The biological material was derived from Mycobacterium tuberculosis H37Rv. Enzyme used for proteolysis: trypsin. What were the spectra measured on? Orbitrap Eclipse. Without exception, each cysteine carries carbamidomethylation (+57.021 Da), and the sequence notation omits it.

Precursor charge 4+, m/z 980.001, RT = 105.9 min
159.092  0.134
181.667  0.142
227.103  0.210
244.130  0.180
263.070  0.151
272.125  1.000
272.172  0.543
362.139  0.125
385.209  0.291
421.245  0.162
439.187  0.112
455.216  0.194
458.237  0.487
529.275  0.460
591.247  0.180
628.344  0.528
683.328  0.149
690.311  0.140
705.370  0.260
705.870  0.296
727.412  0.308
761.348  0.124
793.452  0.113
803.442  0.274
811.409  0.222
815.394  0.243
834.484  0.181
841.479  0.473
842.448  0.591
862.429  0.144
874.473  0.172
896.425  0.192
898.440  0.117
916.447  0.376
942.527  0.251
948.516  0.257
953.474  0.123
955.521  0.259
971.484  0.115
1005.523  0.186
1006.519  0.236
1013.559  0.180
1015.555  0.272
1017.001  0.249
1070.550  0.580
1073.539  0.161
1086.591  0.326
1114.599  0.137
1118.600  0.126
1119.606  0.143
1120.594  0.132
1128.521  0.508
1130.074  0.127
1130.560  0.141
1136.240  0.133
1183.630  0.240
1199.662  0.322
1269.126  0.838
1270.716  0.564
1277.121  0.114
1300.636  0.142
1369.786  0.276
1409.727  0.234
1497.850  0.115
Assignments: 841.479 is y8, 421.245 is y8^2+, 942.527 is y9, 1013.559 is y10, 1114.599 is y11, 834.484 is b8, 896.425 is b17^2+, 1017.001 is b19^2+, 1073.539 is b20^2+, 1130.074 is b21^2+, 727.412 is y7-NH3, 159.092 is imm(W)
Likeliest peptide: KILADHGVPVEDADEDSLQLLGWTEATATPQVDAALK 90%
Modifications: none
Monoisotopic mass: 3915.9742 Da
Cleavages seen: 9 of 36
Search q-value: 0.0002
Organism: Mycobacterium tuberculosis
Order taken from the database: K1-V8, P9-S17, L18-Q19, G22-A26, P30-K37